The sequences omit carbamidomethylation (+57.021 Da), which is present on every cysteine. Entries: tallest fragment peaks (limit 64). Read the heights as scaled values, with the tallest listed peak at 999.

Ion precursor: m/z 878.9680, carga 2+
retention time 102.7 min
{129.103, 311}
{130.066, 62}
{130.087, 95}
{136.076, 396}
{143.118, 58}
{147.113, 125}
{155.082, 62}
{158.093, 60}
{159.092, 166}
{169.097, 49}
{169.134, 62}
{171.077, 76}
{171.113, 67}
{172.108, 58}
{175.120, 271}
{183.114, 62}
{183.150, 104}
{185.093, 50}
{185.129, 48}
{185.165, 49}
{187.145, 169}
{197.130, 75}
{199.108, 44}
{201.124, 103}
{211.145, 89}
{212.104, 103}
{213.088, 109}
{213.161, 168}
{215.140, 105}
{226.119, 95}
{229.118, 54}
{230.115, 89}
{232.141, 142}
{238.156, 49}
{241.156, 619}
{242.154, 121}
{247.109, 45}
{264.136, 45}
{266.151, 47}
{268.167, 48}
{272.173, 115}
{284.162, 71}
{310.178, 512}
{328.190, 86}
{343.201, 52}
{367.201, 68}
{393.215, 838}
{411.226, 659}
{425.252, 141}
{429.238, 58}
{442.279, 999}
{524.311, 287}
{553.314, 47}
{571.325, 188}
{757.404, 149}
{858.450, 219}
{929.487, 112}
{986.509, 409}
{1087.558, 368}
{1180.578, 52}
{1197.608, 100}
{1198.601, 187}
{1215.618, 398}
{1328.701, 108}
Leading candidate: [+27.9949]-VISTIQTGATWEPLGR - 80%; or VIS[+27.9949]TIQTGATWEPLGR - 5%
The site of the modification is ambiguous.
Precursor neutral mass: 1755.921 Da
Peak assignments (top candidate):
175.12 → y1
232.14 → y2
442.28 → y4
571.33 → y5
757.40 → y6
858.45 → y7
929.49 → y8
986.51 → y9
1087.56 → y10
1215.62 → y11
1328.70 → y12
241.16 → b2
328.19 → b3
429.24 → b4
158.09 → y1-NH3
425.25 → y4-NH3
553.31 → y5-H2O
1197.61 → y11-H2O
1198.60 → y11-NH3
310.18 → b3-H2O
411.23 → b4-H2O
524.31 → b5-H2O
213.16 → a2
143.12 → int LG-CO
171.11 → int LG
183.11 → int IS-H2O
183.15 → int PL-CO
187.15 → int TI-CO
197.13 → int TI-H2O
201.12 → int IS
211.15 → int PL
212.10 → int QT-H2O
215.14 → int TI
230.12 → int QT
268.17 → int PLG
343.20 → int TIQ
159.09 → W immonium

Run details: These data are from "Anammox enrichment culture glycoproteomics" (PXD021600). Organisms in this study: Candidatus Kuenenia stuttgartensis and Candidatus Brocadia sapporoensis. Conditions of this sample: material: enrichment culture biomass. The peptides result from digestion with trypsin. The mass spectrometer used was Q Exactive, with HCD as the fragmentation method.